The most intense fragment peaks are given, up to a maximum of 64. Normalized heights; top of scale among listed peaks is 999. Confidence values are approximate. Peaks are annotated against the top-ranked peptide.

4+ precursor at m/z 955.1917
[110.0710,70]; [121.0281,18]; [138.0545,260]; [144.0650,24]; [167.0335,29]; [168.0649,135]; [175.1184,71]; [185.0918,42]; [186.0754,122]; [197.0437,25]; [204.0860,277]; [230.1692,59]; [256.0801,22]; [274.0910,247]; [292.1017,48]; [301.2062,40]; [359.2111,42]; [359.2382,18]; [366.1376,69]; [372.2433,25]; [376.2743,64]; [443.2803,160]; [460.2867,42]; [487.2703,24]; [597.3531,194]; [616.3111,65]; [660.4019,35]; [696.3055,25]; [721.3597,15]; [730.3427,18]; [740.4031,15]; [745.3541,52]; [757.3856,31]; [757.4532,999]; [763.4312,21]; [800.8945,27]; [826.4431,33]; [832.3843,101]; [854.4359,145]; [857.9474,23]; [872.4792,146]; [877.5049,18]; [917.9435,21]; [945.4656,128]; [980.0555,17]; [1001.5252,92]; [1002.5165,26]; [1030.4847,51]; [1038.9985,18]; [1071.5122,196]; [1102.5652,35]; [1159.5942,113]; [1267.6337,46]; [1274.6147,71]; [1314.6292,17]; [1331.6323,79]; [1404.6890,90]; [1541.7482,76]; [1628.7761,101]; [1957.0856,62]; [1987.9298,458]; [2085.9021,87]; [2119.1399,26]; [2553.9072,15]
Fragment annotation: 175.12 -> y1, 359.24 -> y3, 460.29 -> y4, 660.40 -> y6, 757.45 -> y7, 872.48 -> y8, 1001.53 -> y9, 1102.57 -> y10, 1159.59 -> y11, 1274.61 -> y12, 1331.63 -> y13, 359.21 -> b1, 487.27 -> b2, 616.31 -> b3, 745.35 -> b4, 832.38 -> b5, 945.47 -> b6, 2085.90 -> b16, 1071.51 -> b8-H3PO4, 1267.63 -> b10-H3PO4, 1404.69 -> b11-H3PO4, 1541.75 -> b12-H3PO4, 1628.78 -> b13-H3PO4, 1987.93 -> b16-H3PO4, 185.09 -> SP internal, 110.07 -> imm H, 230.17 -> intact tag
Top hit: [TMT6plex]-EQEESLGS[Phospho]PVHHSPFDAQTTGDGTEDPSLTALR (very likely)
Precursor error: +1.5 ppm; Matched intensity: 58%; Bond coverage: 18 of 32; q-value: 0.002; Species: Homo sapiens; Observed mass: 3816.738 Da; Residues the ladder does not order: G7-D16, A17-T20, S28-L29, A31-L32

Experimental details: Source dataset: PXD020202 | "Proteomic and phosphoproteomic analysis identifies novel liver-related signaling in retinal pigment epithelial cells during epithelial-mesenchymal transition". The material is from Homo sapiens. Sample conditions: strain: hiPSC-derived retinal pigment epithelium (from IMR-90 fibroblast iPSCs); material: cells. The digest was prepared with trypsin. Note that the instrument was Q Exactive. Fragment peaks have been charge-reduced to 1+ wherever their charge could be determined.